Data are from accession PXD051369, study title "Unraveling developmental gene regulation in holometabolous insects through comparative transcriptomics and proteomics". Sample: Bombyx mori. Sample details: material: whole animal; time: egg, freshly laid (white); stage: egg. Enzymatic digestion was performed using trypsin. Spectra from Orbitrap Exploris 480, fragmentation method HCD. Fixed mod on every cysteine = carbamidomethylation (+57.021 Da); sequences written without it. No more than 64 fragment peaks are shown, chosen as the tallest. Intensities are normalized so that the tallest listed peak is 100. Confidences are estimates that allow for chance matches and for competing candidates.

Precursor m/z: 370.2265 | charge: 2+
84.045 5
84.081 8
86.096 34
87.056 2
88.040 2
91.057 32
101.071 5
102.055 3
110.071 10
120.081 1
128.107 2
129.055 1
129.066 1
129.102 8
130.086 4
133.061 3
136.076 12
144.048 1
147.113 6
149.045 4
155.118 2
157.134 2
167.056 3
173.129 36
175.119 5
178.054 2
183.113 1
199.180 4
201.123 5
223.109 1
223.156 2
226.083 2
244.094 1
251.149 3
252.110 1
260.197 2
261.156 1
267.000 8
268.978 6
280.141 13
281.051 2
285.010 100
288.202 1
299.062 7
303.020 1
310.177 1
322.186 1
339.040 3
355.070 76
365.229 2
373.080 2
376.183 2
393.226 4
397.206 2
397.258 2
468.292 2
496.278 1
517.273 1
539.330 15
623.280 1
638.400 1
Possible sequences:
* TVAAHLK	99%
Molecular formula: C33H58N10O9; Theoretical neutral mass: 738.4388 Da; Explained intensity: 32%; Bonds covered: 6 of 6; Protein match: Ribosomal protein S19 (RpS19, Q5UAM3)
Identified fragments:
84.045 5 unknown
84.081 8 immonium K-NH3
86.096 34 immonium L/I
87.056 2 unknown
88.040 2 unknown
91.057 32 unknown
101.071 5 unknown
102.055 3 unknown
110.071 10 immonium H
120.081 1 unknown
128.107 2 unknown
129.055 1 unknown
129.066 1 unknown
129.102 8 y(1)-H2O
130.086 4 y(1)-NH3
133.061 3 unknown
136.076 12 unknown
144.048 1 unknown
147.113 6 y(1)
149.045 4 unknown
155.118 2 unknown
157.134 2 unknown
167.056 3 unknown
173.129 36 a(2)
175.119 5 unknown
178.054 2 unknown
183.113 1 b(2)-H2O
199.180 4 unknown
201.123 5 b(2)
223.109 1 unknown
223.156 2 unknown
226.083 2 unknown
244.094 1 unknown
251.149 3 unknown
252.110 1 unknown
260.197 2 y(2)
261.156 1 unknown
267.000 8 unknown
268.978 6 unknown
280.141 13 int. AAH
281.051 2 unknown
285.010 100 unknown
288.202 1 unknown
299.062 7 unknown
303.020 1 unknown
310.177 1 unknown
322.186 1 int. AHL
339.040 3 unknown
355.070 76 unknown
365.229 2 unknown
373.080 2 unknown
376.183 2 unknown
393.226 4 int. AAHL
397.206 2 unknown
397.258 2 y(3)
468.292 2 y(4)
496.278 1 unknown
517.273 1 unknown
539.330 15 y(5)
623.280 1 unknown
638.400 1 y(6)